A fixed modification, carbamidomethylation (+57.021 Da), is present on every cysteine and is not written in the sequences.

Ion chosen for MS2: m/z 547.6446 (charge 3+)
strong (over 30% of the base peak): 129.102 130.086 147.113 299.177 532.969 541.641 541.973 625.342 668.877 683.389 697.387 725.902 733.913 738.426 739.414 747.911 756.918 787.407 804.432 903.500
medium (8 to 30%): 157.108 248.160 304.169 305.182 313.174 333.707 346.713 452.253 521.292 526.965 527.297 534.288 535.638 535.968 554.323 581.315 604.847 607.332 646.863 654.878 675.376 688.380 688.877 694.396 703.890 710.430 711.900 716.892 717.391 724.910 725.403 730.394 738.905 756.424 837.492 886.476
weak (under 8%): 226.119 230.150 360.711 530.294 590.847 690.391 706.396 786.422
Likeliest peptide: RQVGT[Dehydrated]TLVNRTQGTK
Assignment confidence: 45%
Competing matches: RQVGTT[Dehydrated]LVNRTQGTK [45%]
Species: Trichoplusia ni
Ion assignments (first sequence): 147.11 = y1, 248.16 = y2, 305.18 = y3, 534.29 = y5, 690.39 = y6, 804.43 = y7, 903.50 = y8, 452.25 = y8++, 625.34 = b6, 313.17 = b6++, 738.43 = b7, 837.49 = b8, 554.32 = b10++, 604.85 = b11++, 668.88 = b12++, 697.39 = b13++, 747.91 = b14++, 129.10 = y1-H2O, 130.09 = y1-NH3, 230.15 = y2-H2O, 786.42 = y7-H2O, 787.41 = y7-NH3, 886.48 = y8-NH3, 733.91 = y14-H2O++, 607.33 = b6-H2O, 304.17 = b6-H2O++, 360.71 = b7-H2O++, 688.38 = b13-H2O++, 688.88 = b13-NH3++, 738.91 = b14-H2O++, 710.43 = a7, 541.64 = precursor-H2O+++, 541.97 = precursor-NH3+++

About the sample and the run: The specimen is from Trichoplusia ni. Sample details: strain: High Five cells; material: purified recombinant human UBR4/KCMF1/CALM1 complex with copurified insect proteins; extract: HisTrap affinity and size-exclusion purification. Enzymatic digestion was performed using trypsin. The measurements used Orbitrap Exploris 480 as the mass spectrometer and HCD for fragmentation.